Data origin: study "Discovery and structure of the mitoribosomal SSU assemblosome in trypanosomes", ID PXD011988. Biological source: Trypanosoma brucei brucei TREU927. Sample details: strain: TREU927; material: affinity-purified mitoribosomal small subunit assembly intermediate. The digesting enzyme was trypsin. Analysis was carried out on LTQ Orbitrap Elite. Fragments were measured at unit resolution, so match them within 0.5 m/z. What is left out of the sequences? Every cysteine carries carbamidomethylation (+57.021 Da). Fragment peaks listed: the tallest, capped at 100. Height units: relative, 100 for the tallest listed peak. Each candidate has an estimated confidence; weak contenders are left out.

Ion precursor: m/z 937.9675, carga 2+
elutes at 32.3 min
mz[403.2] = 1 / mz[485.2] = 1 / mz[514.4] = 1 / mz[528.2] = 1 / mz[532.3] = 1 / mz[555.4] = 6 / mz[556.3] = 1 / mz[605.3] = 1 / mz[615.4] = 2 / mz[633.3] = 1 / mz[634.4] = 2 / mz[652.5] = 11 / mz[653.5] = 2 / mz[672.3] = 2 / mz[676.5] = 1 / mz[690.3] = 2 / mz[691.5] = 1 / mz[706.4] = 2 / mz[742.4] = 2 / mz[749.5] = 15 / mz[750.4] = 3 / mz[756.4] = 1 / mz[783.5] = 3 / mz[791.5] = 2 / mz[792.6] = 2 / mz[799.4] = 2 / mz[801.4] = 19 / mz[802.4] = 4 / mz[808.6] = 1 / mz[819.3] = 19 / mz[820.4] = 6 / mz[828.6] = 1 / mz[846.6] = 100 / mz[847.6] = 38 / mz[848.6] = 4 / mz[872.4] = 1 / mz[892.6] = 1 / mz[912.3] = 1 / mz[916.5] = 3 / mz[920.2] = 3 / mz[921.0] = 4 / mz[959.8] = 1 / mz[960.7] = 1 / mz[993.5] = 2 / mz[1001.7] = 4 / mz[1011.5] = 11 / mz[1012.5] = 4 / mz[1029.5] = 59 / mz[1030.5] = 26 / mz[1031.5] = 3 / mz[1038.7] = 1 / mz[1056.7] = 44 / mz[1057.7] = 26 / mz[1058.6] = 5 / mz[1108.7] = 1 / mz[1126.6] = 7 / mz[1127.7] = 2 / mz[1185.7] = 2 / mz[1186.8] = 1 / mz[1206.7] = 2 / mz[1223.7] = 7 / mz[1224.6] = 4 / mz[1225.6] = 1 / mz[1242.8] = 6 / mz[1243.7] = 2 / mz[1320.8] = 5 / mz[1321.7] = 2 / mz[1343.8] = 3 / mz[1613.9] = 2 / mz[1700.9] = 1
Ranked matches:
#1 LCEETGEPLPPPPPVSR (prob. 99%)
PTMs: only the fixed ones
Calculated monoisotopic mass: 1873.9244 Da
Bonds covered: 11 of 16
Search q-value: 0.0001
Species: Trypanosoma brucei
Neutral mass: 1873.920 Da
Residues whose order the peaks leave open: L1-E4, P13-V15
Explained peaks:
| m/z | ion |
|---|---|
| 846.6 | y8 |
| 1029.5 | b9 |
| 1056.7 | y10 |
| 847.6 | y8 isotope |
| 1057.7 | y10 isotope |
| 1030.5 | b9 isotope |
| 819.3 | b7 |
| 801.4 | b7-H2O |
| 749.5 | y7 |
| 1011.5 | b9-H2O |
| 652.5 | y6 |
| 1223.7 | b11 |
| 1126.6 | b10 |
| 555.4 | y5 |
| 820.4 | b7 isotope |
| 1242.8 | y12 |
| 1320.8 | b12 |
| 1012.5 | b9-H2O isotope |
| 1224.6 | b11 isotope |
| 802.4 | b7-H2O isotope |
| 916.5 | b8 |
| 750.4 | y7 isotope |
| 1343.8 | y13 |
| 653.5 | y6 isotope |
| 634.4 | y6-H2O |
| 1127.7 | b10 isotope |
| 1613.9 | b15 |
| 672.3 | b6-H2O |
| 690.3 | b6 |
| 791.5 | a7 |
| 1243.7 | y12 isotope |
| 1321.7 | b12 isotope |
| 1700.9 | b16 |
| 691.5 | b6 isotope |
| 556.3 | y5 isotope |